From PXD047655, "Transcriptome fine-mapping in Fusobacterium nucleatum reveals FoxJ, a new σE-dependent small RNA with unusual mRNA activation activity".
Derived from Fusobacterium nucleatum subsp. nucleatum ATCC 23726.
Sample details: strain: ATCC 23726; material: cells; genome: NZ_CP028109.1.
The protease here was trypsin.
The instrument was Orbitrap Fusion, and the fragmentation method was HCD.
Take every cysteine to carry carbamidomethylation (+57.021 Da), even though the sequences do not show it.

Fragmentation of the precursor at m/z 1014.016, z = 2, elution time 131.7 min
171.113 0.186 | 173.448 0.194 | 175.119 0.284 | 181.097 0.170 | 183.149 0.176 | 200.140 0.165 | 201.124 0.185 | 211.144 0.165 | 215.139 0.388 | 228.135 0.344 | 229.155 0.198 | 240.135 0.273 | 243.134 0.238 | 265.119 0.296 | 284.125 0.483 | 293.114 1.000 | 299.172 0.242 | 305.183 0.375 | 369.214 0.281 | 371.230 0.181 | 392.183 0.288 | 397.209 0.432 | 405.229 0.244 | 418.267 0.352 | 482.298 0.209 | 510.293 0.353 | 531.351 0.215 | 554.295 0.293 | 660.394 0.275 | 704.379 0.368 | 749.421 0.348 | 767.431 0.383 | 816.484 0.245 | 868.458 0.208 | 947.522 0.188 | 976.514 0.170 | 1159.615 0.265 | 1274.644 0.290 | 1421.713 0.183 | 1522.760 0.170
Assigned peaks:
y1: 175.119
y3: 405.229
y6: 704.379
y10: 1159.615
y11: 1274.644
y12: 1421.713
y13: 1522.760
b2: 293.114
b3: 392.183
a2: 265.119
ID: YEVITFN[Deamidated]NLLDAIDMVR [0.98]
Modified residues: deamidation on N7; Calculated monoisotopic mass: 2026.0081 Da; Intensity explained: 30%; Bonds covered: 9 of 16; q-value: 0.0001; From protein: Sigma-54 interaction domain protein (atoC, D5RBS7); Location: 26-42; Taxon: Fusobacterium nucleatum